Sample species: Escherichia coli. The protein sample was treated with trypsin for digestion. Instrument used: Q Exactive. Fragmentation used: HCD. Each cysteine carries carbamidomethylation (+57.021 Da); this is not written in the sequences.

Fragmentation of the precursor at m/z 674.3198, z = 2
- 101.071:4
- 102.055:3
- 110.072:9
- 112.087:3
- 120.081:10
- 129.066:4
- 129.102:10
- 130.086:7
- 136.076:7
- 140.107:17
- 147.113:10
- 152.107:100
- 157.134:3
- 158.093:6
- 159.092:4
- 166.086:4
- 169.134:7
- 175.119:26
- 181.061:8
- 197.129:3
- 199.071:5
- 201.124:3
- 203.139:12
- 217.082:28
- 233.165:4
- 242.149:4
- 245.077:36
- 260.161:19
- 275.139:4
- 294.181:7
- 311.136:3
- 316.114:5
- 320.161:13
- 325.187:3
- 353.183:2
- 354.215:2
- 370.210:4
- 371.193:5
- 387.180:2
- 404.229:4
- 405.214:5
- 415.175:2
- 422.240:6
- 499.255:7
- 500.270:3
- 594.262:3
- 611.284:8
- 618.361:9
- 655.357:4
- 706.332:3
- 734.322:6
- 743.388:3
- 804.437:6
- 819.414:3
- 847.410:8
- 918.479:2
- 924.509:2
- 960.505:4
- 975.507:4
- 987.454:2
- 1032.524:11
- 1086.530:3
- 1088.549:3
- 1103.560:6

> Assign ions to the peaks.
147.113: y1 | 294.181: y2 | 422.240: y3 | 618.361: y4 | 804.437: y5 | 918.479: y6 | 975.507: y7 | 1032.524: y8 | 1103.560: y9 | 245.077: b2 | 316.114: b3 | 129.102: y1-H2O | 130.086: y1-NH3 | 404.229: y3-H2O | 405.214: y3-NH3 | 1086.530: y9-NH3 | 217.082: a2 | 415.175: internal-GGNW | 101.071: imm(Q) | 102.055: imm(E) | 120.081: imm(F) | 159.092: imm(W)

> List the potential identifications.
DEAGGNWK(+68.03)QFK
Probability: 99%
Other candidates: -

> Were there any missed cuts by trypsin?
Missed sites: 0.